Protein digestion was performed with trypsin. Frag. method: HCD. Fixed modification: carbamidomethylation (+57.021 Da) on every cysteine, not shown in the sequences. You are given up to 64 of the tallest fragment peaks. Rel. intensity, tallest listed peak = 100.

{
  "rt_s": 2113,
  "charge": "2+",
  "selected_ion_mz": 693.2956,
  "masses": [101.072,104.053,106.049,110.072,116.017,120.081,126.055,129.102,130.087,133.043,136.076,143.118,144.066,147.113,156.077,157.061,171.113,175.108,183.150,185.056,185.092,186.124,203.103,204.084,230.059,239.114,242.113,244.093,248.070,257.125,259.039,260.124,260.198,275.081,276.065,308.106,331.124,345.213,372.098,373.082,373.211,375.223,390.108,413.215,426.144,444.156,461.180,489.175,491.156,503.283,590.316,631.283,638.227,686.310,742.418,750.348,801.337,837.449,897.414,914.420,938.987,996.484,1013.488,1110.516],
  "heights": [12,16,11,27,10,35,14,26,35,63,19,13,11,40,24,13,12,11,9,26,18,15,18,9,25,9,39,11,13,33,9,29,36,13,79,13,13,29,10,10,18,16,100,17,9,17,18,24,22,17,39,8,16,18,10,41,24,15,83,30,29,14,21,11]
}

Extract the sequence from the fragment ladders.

Neutral precursor mass: 1384.577 Da, from m/z 693.2956 at charge 2+.

y series, reading in from the C-terminus, initial value water plus a proton (19.018):
y1 147.113: +128.095 = K
y2 260.198: +113.085 = L/I
y3 375.223: +115.025 = D
y(n) 503.283: +128.060 = a gap that may be Q, or A + G (this step gives no order)
y(n) 590.316: +87.033 = S
y(n) 750.348: +160.032 = C(+57.02)
y(n) 897.414: +147.066 = F
y(n) 996.484: +99.070 = V
y(n) 1110.516: +114.032 = N
From the last y ion to the whole peptide (MH+): 275.07 = a gap that may be C(+57.02) + D (this step gives no order)

b series, read from the N-terminus, beginning at a proton (1.007):
b2 276.065: +275.058 = a gap that may be C(+57.02) + D (this step gives no order)
b3 390.108: +114.043 = N
b4 489.175: +99.067 = V

Putting the steps together: [gap 275.058]NVFCS[gap 128.060]DLK. This is not a full sequence. Leu and Ile weigh the same, so both are written L.

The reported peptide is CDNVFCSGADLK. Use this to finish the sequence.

275.058 = C[+57.0215]D (calculated 275.058)
128.060 = GA (calculated 128.059)
Whole peptide: calculated 1384.575 Da, measured 1384.577.

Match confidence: 99%
What each peak is: b3 (390.11), y8 (897.41), b2 (276.07), a1 (133.04), y7 (750.35), y1 (147.11), y6 (590.32), y2 (260.20), F immonium (120.08), y1-17 (130.09), y1-18 (129.10), b4 (489.18), a4 (461.18), y5 (503.28), y3 (375.22), y9 (996.48), int(SGAD) (331.12), a2 (248.07), int(FC) (308.11), y10 (1110.52), int(GAD) (244.09), b3-18 (372.10), b3-17 (373.08)